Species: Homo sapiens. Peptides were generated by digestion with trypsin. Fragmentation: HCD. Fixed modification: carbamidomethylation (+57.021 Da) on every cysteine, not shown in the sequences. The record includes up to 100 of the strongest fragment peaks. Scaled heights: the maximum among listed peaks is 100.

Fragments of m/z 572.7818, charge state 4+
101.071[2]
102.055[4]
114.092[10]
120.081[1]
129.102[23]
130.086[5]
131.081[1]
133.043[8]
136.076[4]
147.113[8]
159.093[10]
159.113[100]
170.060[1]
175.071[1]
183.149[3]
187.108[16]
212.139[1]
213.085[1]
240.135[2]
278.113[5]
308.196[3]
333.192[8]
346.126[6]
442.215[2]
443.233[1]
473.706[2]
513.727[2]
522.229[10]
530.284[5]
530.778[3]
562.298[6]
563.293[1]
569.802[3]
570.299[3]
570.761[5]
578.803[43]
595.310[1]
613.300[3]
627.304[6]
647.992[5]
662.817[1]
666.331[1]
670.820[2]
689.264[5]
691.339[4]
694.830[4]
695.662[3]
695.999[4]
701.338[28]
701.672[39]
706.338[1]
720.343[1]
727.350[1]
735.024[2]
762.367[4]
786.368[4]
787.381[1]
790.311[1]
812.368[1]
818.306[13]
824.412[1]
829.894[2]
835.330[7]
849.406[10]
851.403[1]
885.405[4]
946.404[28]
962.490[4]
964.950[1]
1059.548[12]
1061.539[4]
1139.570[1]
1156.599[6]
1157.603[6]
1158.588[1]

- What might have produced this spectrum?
  - SVCGREGEEKPPLSAETQWK (prob. 99%)

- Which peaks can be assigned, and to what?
  101.071,imm. Q
102.055,imm. E
129.102,y1-H2O
130.086,y1-NH3
133.043,imm. C(cam)
147.113,y1
159.093,imm. W
159.113,a2
187.108,b2
308.196,PPL internal
333.192,y2
562.298,y4
569.802,y10-H2O++
570.299,y10-H2O++ 13C
578.803,y10++
595.310,PPLSAE internal
647.992,y17+++
691.339,y5
701.338,y18+++
701.672,y18+++ 13C
720.343,b13++
849.406,y7
962.490,y8
1059.548,y9
1139.570,y10-NH3
1156.599,y10
1157.603,y10 13C

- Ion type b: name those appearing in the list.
  b2 and b13.